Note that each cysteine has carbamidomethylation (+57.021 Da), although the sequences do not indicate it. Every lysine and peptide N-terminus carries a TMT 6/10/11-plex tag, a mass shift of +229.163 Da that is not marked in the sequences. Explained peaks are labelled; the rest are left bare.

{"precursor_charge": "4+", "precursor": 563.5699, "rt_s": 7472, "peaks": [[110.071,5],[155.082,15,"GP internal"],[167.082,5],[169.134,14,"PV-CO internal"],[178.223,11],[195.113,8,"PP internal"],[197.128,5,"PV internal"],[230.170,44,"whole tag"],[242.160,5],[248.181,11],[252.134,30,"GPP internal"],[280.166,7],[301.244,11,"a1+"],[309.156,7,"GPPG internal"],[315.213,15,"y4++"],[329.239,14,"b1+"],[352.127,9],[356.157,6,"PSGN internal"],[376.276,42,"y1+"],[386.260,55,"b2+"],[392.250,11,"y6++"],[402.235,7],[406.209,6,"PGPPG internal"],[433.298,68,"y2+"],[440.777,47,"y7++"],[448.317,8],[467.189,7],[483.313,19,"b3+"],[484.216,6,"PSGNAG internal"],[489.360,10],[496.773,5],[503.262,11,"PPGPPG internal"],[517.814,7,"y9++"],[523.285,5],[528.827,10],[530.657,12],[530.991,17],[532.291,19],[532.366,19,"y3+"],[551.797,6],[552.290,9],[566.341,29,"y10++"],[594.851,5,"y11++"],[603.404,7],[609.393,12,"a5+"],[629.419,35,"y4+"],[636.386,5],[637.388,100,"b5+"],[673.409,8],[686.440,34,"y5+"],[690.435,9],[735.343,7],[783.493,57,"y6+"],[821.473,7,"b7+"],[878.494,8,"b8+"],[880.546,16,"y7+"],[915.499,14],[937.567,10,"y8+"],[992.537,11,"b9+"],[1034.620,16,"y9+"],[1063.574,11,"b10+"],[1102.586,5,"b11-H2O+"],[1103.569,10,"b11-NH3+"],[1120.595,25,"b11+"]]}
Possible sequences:
#1 VGPPGPSGNAGPPGPPGPVGK | 99%
PTMs: only the fixed ones | Molecular formula: C96[13C]8H165N25[15N]2O28 | Error: -1.0 ppm | Matched intensity: 79% | Protein match: Collagen alpha-1(I) chain (Col1a1, P11087) | Measured neutral mass: 2250.250 Da | Order not shown by the fragments: P4-G5, P6-S7

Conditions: This sample is of Mus musculus origin. The digestion used trypsin. Measured on Orbitrap Fusion Lumos (HCD).